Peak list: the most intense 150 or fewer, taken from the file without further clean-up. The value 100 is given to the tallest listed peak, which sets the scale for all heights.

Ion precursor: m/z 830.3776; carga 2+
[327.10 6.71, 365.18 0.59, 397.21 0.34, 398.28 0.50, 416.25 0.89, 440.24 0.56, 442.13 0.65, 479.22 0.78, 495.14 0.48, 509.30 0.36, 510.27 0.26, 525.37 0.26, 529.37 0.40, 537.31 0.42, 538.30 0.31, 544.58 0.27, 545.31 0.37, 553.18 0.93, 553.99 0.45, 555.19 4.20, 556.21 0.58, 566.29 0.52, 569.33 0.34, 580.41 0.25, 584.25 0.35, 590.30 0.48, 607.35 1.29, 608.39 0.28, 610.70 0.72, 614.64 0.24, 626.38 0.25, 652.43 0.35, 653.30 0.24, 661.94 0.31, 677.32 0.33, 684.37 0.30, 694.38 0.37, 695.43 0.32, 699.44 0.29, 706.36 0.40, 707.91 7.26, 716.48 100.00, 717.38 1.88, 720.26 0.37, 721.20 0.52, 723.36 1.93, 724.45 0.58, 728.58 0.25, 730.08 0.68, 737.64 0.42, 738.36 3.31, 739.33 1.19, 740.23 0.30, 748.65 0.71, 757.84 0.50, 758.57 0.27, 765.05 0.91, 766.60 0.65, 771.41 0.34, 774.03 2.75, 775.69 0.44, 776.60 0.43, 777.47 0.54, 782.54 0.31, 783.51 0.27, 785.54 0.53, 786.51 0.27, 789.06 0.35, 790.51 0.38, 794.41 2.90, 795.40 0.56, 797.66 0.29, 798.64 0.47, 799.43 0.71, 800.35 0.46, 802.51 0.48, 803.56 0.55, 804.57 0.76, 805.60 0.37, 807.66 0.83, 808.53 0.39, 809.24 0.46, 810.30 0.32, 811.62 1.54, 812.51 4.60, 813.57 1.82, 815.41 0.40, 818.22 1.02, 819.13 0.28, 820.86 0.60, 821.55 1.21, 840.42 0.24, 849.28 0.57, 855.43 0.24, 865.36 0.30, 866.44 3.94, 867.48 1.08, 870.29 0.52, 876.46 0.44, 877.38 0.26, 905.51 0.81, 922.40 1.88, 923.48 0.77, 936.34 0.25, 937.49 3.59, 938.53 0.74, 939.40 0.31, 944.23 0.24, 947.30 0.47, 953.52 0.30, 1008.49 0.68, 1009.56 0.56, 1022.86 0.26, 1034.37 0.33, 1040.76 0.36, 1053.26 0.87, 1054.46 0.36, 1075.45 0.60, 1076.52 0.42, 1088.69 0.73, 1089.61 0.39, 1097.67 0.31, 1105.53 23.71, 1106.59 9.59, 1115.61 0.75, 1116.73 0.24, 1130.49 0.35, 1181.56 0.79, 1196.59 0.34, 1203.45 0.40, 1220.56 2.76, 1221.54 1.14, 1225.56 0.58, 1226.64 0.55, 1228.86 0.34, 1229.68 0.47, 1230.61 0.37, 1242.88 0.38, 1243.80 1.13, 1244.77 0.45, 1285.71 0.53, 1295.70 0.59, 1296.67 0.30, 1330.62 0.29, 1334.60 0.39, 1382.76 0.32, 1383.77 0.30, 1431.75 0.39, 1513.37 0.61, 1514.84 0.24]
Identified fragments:
738.36 → y6
866.44 → y7 +Q
937.49 → y8 +A
1105.53 → y10 +PA
1220.56 → y11 +D
716.48 → y13 2+ +PN
774.03 → y14 2+ +D
555.19 → b5
794.41 → b8 +PAA
556.21 → b5 iso1
739.33 → y6 iso1
795.40 → b8 iso1
867.48 → y7 iso1
938.53 → y8 iso1
1106.59 → y10 iso1
1221.54 → y11 iso1
Best candidate: LDPNDPAAQMQNSMK 0.99
Chemical formula: C67H110N20O25S2
Error: +0.8 ppm
Share of listed intensity explained: 65%
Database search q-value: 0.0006
Protein match: YidC/Oxa1 family membrane protein insertase (SAMN02745229_03285, A0A1M6C5X2)

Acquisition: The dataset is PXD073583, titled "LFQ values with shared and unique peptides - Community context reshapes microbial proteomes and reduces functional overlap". The sample: medium: YCFA medium. The enzyme used for digestion was trypsin. These are CID spectra. Fragments were measured at unit resolution, so match them within 0.5 m/z.